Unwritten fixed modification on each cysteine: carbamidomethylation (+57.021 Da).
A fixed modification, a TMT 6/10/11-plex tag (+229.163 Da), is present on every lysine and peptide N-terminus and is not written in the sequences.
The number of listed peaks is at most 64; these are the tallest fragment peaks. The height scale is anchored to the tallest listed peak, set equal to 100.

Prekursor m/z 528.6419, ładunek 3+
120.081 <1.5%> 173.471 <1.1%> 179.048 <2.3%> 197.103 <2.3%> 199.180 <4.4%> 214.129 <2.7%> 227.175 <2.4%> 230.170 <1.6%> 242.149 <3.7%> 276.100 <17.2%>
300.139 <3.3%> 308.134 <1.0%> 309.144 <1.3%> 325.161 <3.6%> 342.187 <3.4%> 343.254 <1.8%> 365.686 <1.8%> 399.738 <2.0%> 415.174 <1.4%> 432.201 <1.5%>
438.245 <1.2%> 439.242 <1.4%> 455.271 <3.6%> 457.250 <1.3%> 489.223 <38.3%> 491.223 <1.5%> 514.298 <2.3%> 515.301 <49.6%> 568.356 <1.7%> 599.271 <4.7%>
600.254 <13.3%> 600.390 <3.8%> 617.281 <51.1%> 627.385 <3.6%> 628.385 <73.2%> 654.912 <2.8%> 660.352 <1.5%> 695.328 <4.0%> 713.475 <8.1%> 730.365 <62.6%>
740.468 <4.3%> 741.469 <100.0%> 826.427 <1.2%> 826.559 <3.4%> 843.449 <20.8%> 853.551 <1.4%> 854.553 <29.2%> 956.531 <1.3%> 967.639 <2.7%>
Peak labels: y1 +C at 179.05, y2 +P at 276.10, y3 +R at 432.20, y4 +G at 489.22, y5 +Q at 617.28, y5^2 at 309.14, y6 +L at 730.37, y6^2 at 365.69, y7 +I at 843.45, y8 +L at 956.53, b1 +L at 343.25, b3 +GD at 515.30, b4 +I at 628.39, b5 +L at 741.47, b6 +I at 854.55, b7 +L at 967.64, b10^2 +QGR at 654.91, y3-NH3 at 415.17, y5-NH3 at 600.25, y7-NH3 at 826.43, a4 at 600.39, a5 at 713.48, a6 at 826.56, internal IL-CO at 199.18, internal GR at 214.13, internal IL at 227.18, internal LQ at 242.15, internal QGR at 342.19, internal QGRP at 439.24, internal LQGR at 455.27, whole tag at 230.17
Candidate sequences:
- LGDILILQGRPC [0.99]
Modified residues: only the fixed ones; Chemical formula: C67[13C]4H123N18[15N]O19S; Calculated monoisotopic mass: 1582.9068 Da; Intensity explained: 92%; Cleavages seen: 10 of 11; Protein match: Putative woronin body protein (CTHT_0014000, G0S1L2); Protein's organism: Chaetomium thermophilum

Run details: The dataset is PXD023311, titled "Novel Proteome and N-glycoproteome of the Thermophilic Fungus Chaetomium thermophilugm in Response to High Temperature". Material from Thermochaetoides thermophila was analysed. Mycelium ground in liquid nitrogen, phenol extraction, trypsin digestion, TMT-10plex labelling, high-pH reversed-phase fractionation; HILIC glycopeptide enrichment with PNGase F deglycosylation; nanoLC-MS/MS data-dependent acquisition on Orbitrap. enzyme=trypsin. Instrument: Q Exactive Plus; fragmentation: HCD.